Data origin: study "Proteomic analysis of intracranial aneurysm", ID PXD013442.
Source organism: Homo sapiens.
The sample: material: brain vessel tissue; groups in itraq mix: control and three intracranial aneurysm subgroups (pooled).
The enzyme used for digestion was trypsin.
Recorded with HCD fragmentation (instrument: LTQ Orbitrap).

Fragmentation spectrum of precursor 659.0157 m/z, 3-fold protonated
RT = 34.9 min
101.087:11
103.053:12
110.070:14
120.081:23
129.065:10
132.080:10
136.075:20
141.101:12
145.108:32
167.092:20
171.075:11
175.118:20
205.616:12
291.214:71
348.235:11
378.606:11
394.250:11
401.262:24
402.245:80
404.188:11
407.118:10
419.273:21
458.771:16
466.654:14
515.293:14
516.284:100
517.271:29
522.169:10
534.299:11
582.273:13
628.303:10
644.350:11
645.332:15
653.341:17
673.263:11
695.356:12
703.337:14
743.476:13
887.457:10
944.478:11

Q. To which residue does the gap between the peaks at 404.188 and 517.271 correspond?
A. Observed 113.083, residue mass 113.084, matched to leucine or isoleucine (L/I).

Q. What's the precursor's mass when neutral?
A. Evaluating 3 × (m/z − 1.00728) gives 1974.025 Da.

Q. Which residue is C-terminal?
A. Arginine (R)

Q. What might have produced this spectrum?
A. (itraq4)-LQEK(itraq4)EDLQE(cam)LNDR (high)

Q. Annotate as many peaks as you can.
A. b(6)++ at 516.284; tag ion at 145.108; y(4)+ at 517.271; y(1)+ at 175.118; precursor-NH3+++ at 653.341; b(5)++ at 458.771; b(3)+ at 515.293; y(5)+ at 703.337; y(3)+ at 404.188; b(4)++ at 394.250; y(7)+ at 944.478

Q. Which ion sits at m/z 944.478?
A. That's y(7)+ at m/z 944.478, in other words the last 7 residues (LQELNDR), charge 1+.

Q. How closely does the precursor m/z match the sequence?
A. Compared with the calculated m/z (659.0160), the error amounts to -0.5 ppm.

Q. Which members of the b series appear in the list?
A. b3, b4, b5 and b6.

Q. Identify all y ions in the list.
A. y1, y3, y4, y5 and y7.